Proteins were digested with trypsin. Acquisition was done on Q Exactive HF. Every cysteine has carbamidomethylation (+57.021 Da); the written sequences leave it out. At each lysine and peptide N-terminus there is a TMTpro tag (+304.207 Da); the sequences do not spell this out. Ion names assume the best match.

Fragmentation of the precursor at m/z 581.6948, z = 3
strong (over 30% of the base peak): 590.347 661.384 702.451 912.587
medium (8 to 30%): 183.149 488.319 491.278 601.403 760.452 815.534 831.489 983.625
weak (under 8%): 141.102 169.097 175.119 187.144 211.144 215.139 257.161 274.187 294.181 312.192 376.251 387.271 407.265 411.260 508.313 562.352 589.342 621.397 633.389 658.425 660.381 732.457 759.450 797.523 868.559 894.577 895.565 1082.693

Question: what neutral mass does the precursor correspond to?
1742.063 Da, i.e. (m/z − 1.00728) × 3.

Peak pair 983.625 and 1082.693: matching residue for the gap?
They sit 99.068 apart, and that matches valine (V) (residue mass 99.068).

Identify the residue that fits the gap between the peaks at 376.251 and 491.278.
Taking the difference yields 115.027, in agreement with aspartate (D), residue mass 115.027.

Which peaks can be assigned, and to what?
661.384 [b4], 912.587 [y8], 702.451 [y6], 590.347 [b3], 760.452 [b5], 491.278 [b2], 815.534 [y7], 983.625 [y9], 831.489 [b6], 183.149 [internal PL-CO], 601.403 [y5], 488.319 [y4], 894.577 [y8-H2O], 175.119 [y1], 211.144 [internal PL], 312.192 [internal PLT], 294.181 [internal PLT-H2O], 633.389 [a4], 1082.693 [y10], 732.457 [a5], 797.523 [y7-H2O], 376.251 [b1], 215.139 [internal LT], 169.097 [internal AP], 562.352 [a3], 141.102 [internal AP-CO], 895.565 [y8-NH3], 387.271 [y3], 187.144 [internal LT-CO], 257.161 [y2-NH3], 274.187 [y2]

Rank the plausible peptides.
ADVAVAPLTITLVR
Conf.: 99%

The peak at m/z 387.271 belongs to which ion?
The signal at m/z 387.271 corresponds to y3, namely the last 3 residues (LVR), charge 1+.

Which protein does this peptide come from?
Glutamate receptor 1 (Gria1, P19490), residues 486 to 499.

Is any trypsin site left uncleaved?
Zero.